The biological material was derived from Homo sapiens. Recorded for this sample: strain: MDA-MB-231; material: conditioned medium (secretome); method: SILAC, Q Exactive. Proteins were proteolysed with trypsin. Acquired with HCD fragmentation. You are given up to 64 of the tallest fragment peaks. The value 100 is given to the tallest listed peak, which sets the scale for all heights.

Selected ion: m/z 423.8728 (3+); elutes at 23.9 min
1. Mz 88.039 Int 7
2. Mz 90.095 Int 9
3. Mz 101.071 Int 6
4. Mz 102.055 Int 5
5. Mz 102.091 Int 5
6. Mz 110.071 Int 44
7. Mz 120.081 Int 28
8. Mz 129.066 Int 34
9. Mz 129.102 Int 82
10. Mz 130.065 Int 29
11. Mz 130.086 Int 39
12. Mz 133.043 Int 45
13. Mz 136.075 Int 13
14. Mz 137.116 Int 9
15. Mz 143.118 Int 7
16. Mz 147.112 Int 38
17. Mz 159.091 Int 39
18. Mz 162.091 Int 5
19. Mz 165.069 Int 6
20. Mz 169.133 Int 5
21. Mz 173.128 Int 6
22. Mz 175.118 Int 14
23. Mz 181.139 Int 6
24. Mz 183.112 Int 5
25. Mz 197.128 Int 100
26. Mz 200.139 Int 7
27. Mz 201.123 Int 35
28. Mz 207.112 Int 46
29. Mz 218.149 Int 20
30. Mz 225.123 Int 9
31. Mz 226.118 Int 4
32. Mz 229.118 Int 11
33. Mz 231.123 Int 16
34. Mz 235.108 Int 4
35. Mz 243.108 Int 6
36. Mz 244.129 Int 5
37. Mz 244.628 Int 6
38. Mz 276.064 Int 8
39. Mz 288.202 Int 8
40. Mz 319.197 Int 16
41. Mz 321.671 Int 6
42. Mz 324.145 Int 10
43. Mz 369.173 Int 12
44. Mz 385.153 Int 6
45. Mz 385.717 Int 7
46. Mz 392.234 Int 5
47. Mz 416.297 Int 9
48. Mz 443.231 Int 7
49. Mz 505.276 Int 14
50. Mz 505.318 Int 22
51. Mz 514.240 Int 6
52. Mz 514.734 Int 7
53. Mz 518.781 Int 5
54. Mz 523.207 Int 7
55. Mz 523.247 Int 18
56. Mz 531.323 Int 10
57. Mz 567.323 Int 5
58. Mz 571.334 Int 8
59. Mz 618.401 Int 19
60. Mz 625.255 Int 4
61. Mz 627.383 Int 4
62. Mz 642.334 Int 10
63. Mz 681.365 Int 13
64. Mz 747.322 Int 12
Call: [Gln->pyro-Glu]-QIC[Carbamidomethyl]DKHWTAK (confidence 0.99)
Mods: cyclisation to pyroglutamate on the N-terminus and carbamidomethylation on C3; Elemental formula: C56H84N16O16S; Monoisotopic mass: 1268.5972 Da; Bond coverage: 8 of 9; From protein: Lysyl oxidase homolog 2 (LOXL2, Q9Y4K0); Protein positions: 216-225; Precursor neutral mass: 1268.597 Da
Peak labels:
mz,ion
88.039,immonium D
101.071,immonium Q
110.071,immonium H
129.102,y1-H2O
130.086,y1-NH3
133.043,immonium C(cam)
147.112,y1
159.091,immonium W
197.128,a2
200.139,y2-H2O
201.123,y2-NH3
207.112,b2-H2O
218.149,y2
225.123,b2
244.129,int(DK)
244.628,y4-NH3(2+)
276.064,int(C[Carbamidomethyl]D)
319.197,y3
321.671,y5(2+)
324.145,int(HW)
385.153,b3
385.717,y6(2+)
443.231,y7(2+)
505.276,y4
514.240,y8-H2O(2+)
514.734,y8-NH3(2+)
523.247,y8(2+)
642.334,y5
747.322,b6-H2O